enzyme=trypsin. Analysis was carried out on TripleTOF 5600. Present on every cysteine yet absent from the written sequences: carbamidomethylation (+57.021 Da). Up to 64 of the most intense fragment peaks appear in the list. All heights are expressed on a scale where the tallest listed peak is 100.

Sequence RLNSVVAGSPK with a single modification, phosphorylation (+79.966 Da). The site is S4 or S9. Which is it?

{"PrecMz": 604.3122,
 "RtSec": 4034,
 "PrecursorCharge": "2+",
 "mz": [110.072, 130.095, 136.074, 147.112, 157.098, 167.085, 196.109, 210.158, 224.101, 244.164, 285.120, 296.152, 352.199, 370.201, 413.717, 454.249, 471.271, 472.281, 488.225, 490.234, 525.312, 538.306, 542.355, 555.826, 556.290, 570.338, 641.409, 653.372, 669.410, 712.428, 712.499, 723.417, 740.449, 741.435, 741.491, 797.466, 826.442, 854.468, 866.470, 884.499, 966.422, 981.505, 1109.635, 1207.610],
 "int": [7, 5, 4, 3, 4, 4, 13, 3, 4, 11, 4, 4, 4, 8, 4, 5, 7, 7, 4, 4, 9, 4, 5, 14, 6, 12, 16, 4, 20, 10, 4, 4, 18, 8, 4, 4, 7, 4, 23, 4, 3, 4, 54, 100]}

Result: site S9, RLNSVVAGS(ph)PK. The modification must be on S9, not on S4, to fit b5 at 570.338, b6 at 669.410 and b7 at 740.449.

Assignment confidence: confident, 99%
Fragment annotation:
147.112,y1
244.164,y2
370.201,y4-H3PO4
454.249,b4-NH3
471.271,b4
570.338,b5
641.409,a6
669.410,b6
723.417,b7-NH3
740.449,b7
797.466,b8
866.470,b9-H3PO4